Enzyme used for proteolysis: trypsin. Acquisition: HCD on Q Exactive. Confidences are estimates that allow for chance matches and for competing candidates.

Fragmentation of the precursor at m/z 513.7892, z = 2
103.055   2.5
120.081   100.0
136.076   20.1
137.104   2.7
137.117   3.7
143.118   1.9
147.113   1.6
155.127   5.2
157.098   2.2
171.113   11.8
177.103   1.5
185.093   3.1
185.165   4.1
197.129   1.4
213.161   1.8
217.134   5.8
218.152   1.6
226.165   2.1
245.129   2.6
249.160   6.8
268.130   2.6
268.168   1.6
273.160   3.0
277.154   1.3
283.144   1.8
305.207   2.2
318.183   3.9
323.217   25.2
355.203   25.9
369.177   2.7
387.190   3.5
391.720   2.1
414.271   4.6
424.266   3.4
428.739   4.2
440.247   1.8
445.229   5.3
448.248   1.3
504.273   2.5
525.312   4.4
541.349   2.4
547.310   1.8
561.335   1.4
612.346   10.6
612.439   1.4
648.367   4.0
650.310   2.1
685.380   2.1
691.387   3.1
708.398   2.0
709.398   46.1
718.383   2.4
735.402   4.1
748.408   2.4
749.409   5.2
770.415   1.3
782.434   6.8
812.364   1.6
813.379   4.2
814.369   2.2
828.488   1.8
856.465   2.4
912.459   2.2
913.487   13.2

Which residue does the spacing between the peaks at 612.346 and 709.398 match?
The residue matching the gap of 97.052 is proline (P), residue mass 97.053.

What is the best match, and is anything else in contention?
IGFPSTTPAK[Label:13C(6)15N(2)], firm

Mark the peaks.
{"155.13": "y1", "226.17": "y2", "323.22": "y3", "424.27": "y4", "525.31": "y5", "612.35": "y6", "709.40": "y7", "355.20": "y7^2", "856.47": "y8", "428.74": "y8^2", "913.49": "y9", "171.11": "b2", "318.18": "b3", "137.12": "y1-H2O", "305.21": "y3-H2O", "691.39": "y7-H2O", "143.12": "a2", "157.10": "internal-PS-CO", "185.09": "internal-PS", "217.13": "internal-FP-CO", "245.13": "internal-FP", "387.19": "internal-PSTT", "120.08": "F immonium"}

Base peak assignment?
The peak at m/z 120.081 is assigned to F immonium, which represents the immonium ion of phenylalanine.

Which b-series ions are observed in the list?
b2 and b3.